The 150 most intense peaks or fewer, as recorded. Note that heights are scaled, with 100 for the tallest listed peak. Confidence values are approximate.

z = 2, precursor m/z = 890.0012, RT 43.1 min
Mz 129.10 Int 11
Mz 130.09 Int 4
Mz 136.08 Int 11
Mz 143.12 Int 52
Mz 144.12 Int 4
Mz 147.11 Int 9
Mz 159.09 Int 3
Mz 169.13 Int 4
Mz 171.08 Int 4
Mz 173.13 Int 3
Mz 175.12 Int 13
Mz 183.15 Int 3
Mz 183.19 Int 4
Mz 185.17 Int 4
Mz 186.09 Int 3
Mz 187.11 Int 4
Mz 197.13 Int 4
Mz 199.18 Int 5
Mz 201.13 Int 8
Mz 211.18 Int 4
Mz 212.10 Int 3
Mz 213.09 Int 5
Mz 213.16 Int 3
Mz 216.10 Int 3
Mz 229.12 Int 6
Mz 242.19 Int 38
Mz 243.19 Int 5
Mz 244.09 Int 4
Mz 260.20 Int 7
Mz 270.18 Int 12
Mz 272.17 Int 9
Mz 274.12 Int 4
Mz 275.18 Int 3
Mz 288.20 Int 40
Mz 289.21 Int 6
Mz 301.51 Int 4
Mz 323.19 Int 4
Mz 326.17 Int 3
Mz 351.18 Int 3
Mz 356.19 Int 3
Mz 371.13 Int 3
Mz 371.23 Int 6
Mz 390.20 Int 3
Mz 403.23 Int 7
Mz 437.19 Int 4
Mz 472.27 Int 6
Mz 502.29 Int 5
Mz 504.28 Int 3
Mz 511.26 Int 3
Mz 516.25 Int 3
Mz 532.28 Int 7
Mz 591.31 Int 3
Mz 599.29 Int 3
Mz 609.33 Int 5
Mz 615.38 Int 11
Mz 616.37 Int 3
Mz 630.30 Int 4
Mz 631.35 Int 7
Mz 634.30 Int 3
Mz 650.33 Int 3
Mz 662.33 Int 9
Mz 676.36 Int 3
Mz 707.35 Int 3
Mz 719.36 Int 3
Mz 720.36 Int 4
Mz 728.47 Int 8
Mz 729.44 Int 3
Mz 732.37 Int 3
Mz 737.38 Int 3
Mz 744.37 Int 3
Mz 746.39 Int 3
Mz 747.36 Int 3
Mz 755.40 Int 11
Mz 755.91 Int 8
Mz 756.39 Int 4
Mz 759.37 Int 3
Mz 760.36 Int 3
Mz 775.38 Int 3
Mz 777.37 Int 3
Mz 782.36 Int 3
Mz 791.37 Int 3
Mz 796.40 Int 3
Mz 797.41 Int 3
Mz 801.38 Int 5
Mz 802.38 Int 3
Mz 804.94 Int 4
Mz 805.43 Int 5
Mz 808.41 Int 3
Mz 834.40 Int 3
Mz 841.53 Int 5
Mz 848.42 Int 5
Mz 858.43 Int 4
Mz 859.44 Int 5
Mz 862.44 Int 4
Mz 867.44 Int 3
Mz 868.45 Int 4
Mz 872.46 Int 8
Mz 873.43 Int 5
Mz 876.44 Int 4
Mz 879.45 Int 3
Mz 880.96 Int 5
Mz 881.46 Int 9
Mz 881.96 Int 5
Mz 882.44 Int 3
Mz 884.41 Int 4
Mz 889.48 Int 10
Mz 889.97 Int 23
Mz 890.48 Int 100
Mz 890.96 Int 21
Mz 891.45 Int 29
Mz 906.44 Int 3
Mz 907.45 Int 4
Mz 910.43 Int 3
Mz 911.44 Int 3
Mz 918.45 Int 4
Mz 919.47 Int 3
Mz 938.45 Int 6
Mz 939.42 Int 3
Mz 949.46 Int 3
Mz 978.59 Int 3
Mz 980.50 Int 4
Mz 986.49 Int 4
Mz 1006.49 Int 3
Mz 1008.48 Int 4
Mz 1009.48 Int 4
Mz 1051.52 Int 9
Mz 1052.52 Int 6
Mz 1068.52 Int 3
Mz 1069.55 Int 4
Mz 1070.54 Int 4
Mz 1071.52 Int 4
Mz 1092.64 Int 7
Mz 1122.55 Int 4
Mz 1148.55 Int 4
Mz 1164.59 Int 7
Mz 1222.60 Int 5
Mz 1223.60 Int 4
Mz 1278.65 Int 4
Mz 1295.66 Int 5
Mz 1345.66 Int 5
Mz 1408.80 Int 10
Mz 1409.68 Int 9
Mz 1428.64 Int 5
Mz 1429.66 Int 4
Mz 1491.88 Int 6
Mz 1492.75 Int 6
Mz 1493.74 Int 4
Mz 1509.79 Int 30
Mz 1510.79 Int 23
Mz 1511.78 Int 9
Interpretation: [+57.0215]-IVTGGSDNHLILVDLR
Probability: 0.85
Modified residues: carbamidomethylation on the N-terminus; Precursor error: +10.8 ppm; Intensity explained: 37%; Protein match: Serine hydroxymethyltransferase, cytosolic (SHMT1, P34896); Position in protein: 349-364; Protein's organism: Homo sapiens; Observed mass: 1777.988 Da
Fragment annotation:
143.12,a1
144.12,a1 isotope
173.13,internal VT-CO
175.12,y1
185.17,internal LV-CO
201.13,internal VT
213.16,internal LV
216.10,internal TGG
229.12,internal DL
242.19,a2
243.19,a2 isotope
270.18,b2
288.20,y2
289.21,y2 isotope
371.23,b3
403.23,y3
502.29,y4
615.38,y5
728.47,y6
737.38,b14-H2O²⁺
746.39,b14²⁺
755.40,y14²⁺
755.91,y14²⁺ isotope
801.38,b8
802.38,b8 isotope
804.94,y15²⁺
910.43,a9
911.44,a9 isotope
938.45,b9
978.59,y8
1051.52,b10
1092.64,y9
1164.59,b11
1492.75,y14-NH3
1493.74,y14-NH3 isotope
1509.79,y14
1510.79,y14 isotope
1511.78,y14 2nd isotope

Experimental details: Species of origin: Homo sapiens. Sample details: material: kidney biopsy, formalin-fixed paraffin-embedded; clinical group: focal segmental glomerulosclerosis (children). Digestion was done with trypsin. MS/MS on Q Exactive HF, fragmentation by HCD.